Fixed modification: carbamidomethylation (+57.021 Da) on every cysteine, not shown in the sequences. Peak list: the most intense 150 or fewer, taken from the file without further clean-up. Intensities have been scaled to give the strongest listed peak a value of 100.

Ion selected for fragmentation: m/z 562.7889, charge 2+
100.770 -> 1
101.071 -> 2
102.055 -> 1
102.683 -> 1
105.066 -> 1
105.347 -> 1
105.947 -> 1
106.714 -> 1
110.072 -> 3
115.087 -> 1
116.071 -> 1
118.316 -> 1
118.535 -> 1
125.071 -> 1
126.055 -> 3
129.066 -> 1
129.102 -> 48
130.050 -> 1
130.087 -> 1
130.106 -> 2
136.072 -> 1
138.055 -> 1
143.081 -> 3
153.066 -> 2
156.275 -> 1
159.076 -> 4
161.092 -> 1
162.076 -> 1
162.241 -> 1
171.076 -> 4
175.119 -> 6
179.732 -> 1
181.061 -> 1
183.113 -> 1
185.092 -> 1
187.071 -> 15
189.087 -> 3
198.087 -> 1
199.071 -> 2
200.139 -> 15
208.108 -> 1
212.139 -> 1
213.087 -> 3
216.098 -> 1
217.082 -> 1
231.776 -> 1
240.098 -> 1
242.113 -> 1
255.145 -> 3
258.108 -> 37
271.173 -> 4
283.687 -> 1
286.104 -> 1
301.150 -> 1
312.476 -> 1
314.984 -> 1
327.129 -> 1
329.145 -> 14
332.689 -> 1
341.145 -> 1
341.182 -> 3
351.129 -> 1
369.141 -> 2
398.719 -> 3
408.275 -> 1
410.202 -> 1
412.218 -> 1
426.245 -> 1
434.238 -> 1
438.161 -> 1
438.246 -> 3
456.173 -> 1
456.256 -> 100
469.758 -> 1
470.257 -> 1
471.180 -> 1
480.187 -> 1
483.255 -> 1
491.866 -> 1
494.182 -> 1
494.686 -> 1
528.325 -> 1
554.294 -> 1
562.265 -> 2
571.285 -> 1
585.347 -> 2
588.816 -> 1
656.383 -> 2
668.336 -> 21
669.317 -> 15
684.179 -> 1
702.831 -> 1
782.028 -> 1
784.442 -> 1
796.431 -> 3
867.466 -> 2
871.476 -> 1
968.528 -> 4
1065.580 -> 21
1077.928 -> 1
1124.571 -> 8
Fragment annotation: 175.119 y1 +R, 456.256 y4 +PSP, 571.285 y5 +D, 668.336 y6 +P, 796.431 y7 +K, 398.719 y7 2+, 867.466 y8 +A, 434.238 y8 2+, 469.758 y9 2+ +A, 187.071 b2 +DA, 258.108 b3 +A, 329.145 b4 +A, 554.294 b6 +KP, 669.317 b7 +D, 255.145 y2-NH3, 438.246 y4-H2O, 240.098 b3-H2O, 159.076 a2, 301.150 a4, 1124.571 parent, 115.087 int. AA-CO, 143.081 int. AA, 185.092 int. PS, 200.139 int. AK, 213.087 int. PD, 341.182 int. KPD, 412.218 int. AKPD
Shortlist:
1. DAAAKPDPSPR | 99%
Theoretical neutral mass: 1123.5622 Da; Error: +0.9 ppm; Explained intensity: 65%; Species: Mus musculus

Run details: The origin of the sample is Mus musculus. Peptides were generated by digestion with trypsin. Instrument: Q Exactive HF. Where isotope peaks gave a fragment's charge, it was converted to its singly charged m/z.